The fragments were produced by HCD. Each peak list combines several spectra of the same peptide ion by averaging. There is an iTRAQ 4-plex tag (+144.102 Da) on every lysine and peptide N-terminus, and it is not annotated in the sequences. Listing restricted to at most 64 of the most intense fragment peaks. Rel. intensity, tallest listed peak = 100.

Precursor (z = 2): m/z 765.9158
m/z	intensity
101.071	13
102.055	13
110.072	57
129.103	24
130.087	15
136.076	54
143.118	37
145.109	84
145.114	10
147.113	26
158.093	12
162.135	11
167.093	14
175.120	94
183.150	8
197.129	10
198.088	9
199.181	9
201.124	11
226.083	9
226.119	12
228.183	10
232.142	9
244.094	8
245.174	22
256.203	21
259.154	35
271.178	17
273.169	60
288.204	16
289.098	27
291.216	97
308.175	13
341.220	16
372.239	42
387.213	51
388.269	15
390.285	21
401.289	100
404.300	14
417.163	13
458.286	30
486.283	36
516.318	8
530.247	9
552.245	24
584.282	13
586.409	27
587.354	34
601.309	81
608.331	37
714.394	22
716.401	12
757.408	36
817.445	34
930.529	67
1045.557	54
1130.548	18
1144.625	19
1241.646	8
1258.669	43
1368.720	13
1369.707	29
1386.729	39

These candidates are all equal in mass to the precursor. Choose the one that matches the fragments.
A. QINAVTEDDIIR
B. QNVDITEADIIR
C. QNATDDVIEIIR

QNVDITEADIIR, option B. Count of matched b and y ions: 7 for A, 17 for B and 8 for C.

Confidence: 99%
What each peak is: Q immonium 101.071; E immonium 102.055; whole tag 145.109; y1-NH3 158.093; y1 175.120; a1 245.174; y2-NH3 271.178; b1 273.169; y2 288.204; b2 387.213; y3 401.289; int TEAD 417.163; a3 458.286; b3 486.283; y4 516.318; b4-NH3 584.282; y5 587.354; b4 601.309; b5 714.394; y6 716.401; precursor-NH3++ 757.408; y7 817.445; y8 930.529; y9 1045.557; b9 1130.548; y10 1144.625; y11-NH3 1241.646; y11 1258.669